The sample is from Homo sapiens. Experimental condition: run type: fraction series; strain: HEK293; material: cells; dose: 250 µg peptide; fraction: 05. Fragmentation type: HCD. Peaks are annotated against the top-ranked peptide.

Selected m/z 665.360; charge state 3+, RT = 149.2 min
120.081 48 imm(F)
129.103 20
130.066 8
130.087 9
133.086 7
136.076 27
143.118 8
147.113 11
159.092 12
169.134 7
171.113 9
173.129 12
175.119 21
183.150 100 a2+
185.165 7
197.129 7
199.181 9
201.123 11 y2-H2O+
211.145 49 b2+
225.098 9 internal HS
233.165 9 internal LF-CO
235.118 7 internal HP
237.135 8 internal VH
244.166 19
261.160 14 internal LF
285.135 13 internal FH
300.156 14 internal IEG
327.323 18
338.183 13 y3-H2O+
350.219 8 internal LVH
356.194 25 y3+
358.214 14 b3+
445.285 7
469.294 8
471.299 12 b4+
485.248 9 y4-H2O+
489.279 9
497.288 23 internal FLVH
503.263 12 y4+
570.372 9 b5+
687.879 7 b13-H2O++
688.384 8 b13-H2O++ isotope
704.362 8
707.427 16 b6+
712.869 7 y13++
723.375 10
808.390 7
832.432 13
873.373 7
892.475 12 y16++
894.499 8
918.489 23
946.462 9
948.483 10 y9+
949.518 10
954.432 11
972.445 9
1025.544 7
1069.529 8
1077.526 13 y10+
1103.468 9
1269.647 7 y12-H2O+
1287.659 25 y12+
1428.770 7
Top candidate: PLFLVHPIEGSTTVFHSL [0.99]
Modified residues: none
Chemical formula: C95H144N22O25
Intensity explained: 58%